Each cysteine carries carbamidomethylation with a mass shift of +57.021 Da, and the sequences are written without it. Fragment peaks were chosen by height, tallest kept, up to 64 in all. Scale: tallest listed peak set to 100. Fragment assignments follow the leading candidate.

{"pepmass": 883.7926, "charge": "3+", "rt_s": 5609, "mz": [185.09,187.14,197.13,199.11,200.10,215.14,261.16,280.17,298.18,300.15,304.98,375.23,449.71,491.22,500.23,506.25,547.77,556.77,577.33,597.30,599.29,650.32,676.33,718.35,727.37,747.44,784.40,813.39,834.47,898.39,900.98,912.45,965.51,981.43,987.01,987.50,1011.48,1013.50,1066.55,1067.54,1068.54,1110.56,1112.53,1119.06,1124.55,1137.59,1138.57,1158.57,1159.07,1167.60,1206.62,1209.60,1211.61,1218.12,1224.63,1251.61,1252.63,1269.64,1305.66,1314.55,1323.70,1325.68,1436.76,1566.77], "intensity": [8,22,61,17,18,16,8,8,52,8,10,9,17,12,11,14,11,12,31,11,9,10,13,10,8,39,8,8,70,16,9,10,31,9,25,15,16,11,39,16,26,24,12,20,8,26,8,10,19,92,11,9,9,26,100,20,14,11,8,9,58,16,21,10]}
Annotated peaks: no ion series assigned
ID: none found

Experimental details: The digest was prepared with trypsin. The spectra come from Q Exactive HF-X, and fragmentation was by HCD.